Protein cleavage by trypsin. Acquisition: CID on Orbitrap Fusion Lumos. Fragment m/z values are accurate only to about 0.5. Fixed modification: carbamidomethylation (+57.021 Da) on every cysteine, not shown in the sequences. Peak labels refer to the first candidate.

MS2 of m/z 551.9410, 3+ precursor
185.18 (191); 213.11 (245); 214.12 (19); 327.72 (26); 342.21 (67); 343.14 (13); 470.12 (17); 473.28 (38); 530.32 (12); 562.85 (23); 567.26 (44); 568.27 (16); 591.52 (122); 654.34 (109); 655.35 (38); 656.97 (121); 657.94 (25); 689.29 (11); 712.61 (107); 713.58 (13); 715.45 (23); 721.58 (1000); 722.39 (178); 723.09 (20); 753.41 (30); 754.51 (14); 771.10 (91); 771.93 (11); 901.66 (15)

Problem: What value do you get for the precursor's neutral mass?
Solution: A neutral mass of 1652.801 Da follows from (m/z − 1.00728) × 3.

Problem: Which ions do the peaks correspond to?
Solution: y(5) 567.26; y(6) 654.34; y(6)++ 327.72; y(7) 753.41; y(10)++ 562.85; y(11)++ 591.52; y(12)++ 656.97; y(13)++ 721.58; y(14)++ 771.10; b(2) 213.11; b(3) 342.21; b(4) 473.28; b(5) 530.32; b(7) 715.45; y(13)-H2O++ 712.61; a(2) 185.18; y(5) iso1 568.27; y(6) iso1 655.35; y(7) iso1 754.51

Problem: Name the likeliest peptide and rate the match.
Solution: IVEMGGQWVSPGHEK
Est. probability: 99%
Also possible: nothing close

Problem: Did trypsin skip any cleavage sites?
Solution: Count: 0.

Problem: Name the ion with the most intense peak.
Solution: For m/z 721.58, the assignment is y(13)++: the last 13 residues (EMGGQWVSPGHEK), charge 2+.